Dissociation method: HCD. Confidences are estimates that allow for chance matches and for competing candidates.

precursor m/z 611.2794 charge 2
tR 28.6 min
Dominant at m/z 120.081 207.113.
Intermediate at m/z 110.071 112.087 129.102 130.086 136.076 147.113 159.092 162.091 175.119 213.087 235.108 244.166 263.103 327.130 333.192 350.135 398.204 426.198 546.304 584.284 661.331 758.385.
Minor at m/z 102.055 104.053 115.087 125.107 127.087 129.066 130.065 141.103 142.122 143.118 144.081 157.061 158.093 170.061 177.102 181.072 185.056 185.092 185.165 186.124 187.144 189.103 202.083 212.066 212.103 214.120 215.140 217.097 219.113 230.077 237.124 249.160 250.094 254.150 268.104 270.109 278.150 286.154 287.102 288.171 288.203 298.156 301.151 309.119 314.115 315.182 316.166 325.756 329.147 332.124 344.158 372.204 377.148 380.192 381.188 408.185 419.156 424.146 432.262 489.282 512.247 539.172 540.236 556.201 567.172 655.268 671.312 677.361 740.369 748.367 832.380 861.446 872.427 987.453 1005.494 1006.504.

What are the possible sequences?
SFDNPDGGVWK
Match probability: 99%
Could also be: none found

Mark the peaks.
120.081 imm(F) | 129.102 y1-H2O | 130.086 y1-NH3 | 147.113 y1 | 159.092 imm(W) | 185.092 int(PD-CO) | 202.083 int(DN-CO) | 207.113 a2 | 212.103 int(NP) | 213.087 int(PD) | 214.120 int(GGV) | 217.097 b2-H2O | 230.077 int(DN) | 235.108 b2 | 263.103 int(FD) | 270.109 int(PDG) | 286.154 int(VW) | 315.182 y2-H2O | 316.166 y2-NH3 | 327.130 int(DNP) | 329.147 int(DGGV) | 332.124 b3-H2O | 333.192 y2 | 350.135 b3 | 377.148 int(FDN) | 426.198 int(PDGGV) | 432.262 y3 | 489.282 y4 | 546.304 y5 | 661.331 y6 | 740.369 y7-H2O | 758.385 y7 | 872.427 y8 | 987.453 y9

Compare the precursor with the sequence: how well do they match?
The error is -1.6 ppm relative to the theoretical m/z of 611.2804.